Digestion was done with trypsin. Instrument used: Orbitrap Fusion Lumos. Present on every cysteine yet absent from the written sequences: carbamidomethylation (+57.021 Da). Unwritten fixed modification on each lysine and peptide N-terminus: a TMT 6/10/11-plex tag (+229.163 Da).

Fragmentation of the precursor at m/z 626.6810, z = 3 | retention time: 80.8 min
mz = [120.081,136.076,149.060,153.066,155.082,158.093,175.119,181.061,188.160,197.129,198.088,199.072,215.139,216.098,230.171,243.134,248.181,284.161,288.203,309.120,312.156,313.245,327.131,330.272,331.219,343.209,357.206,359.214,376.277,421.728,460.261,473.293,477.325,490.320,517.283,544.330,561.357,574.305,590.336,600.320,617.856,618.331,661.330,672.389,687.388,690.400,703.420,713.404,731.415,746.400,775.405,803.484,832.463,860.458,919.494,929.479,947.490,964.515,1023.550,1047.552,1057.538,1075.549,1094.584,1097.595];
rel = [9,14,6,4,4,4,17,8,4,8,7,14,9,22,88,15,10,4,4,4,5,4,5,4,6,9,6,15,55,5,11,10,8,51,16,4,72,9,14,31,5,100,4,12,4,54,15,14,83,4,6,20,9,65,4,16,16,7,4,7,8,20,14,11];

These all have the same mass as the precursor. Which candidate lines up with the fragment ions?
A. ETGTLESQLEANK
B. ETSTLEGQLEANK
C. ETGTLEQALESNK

Pick A, ETGTLESQLEANK.

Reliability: 99%
Peak assignments: 197.129 -> internal-TL-H2O | 198.088 -> internal-SQ-H2O | 215.139 -> internal-TL | 216.098 -> internal-SQ | 230.171 -> whole tag | 243.134 -> internal-LE | 331.219 -> a1 | 359.214 -> b1 | 376.277 -> y1 | 460.261 -> b2 | 473.293 -> y2-NH3 | 490.320 -> y2 | 517.283 -> b3 | 544.330 -> y3-NH3 | 561.357 -> y3 | 590.336 -> a4 | 600.320 -> b4-H2O | 618.331 -> b4 | 672.389 -> y4-H2O | 690.400 -> y4 | 703.420 -> a5 | 713.404 -> b5-H2O | 731.415 -> b5 | 803.484 -> y5 | 832.463 -> a6 | 860.458 -> b6 | 919.494 -> a7 | 929.479 -> b7-H2O | 947.490 -> b7 | 1047.552 -> a8 | 1057.538 -> b8-H2O | 1075.549 -> b8